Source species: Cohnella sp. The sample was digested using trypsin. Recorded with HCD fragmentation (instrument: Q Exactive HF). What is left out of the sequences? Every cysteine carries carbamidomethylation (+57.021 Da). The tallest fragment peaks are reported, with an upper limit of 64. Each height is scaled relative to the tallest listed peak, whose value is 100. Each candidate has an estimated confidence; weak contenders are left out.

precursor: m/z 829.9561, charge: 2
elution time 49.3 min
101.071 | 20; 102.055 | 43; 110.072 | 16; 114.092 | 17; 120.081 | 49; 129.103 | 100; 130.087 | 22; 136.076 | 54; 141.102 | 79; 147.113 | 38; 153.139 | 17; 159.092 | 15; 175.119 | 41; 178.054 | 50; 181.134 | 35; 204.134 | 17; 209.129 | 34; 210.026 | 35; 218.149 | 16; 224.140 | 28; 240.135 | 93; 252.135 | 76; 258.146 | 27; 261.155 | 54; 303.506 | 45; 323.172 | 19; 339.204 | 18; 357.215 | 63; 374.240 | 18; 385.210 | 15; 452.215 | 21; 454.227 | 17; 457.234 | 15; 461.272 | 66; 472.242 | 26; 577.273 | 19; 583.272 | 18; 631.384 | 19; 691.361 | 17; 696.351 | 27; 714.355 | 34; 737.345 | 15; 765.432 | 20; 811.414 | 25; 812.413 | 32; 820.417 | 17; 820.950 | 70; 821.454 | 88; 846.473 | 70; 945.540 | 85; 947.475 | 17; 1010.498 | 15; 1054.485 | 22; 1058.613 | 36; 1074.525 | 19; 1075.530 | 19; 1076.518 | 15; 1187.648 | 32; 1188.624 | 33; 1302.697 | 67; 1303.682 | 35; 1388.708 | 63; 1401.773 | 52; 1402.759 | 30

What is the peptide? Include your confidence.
{"EKVDEIVNTAVSLGGK": "confident, 99%"}

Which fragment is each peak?
102.06 is a1, 129.10 is y1-H2O, 130.09 is y1-NH3, 147.11 is y1, 204.13 is y2, 240.14 is b2-H2O, 258.15 is b2, 261.16 is y3, 339.20 is b3-H2O, 357.22 is b3, 374.24 is y4, 454.23 is b4-H2O, 457.23 is VDEI internal, 461.27 is y5, 472.24 is b4, 583.27 is b5-H2O, 631.38 is y7, 691.36 is b13-NH3(2+), 696.35 is b6-H2O, 765.43 is y15(2+), 820.95 is precursor-H2O(2+), 821.45 is precursor-NH3(2+), 846.47 is y9, 945.54 is y10, 1058.61 is y11, 1187.65 is y12, 1302.70 is y13, 1401.77 is y14

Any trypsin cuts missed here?
The enzyme failed to cut after K2, giving a count of 1.

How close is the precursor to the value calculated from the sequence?
That is an error of +5.4 ppm, since the calculated m/z is 829.9516.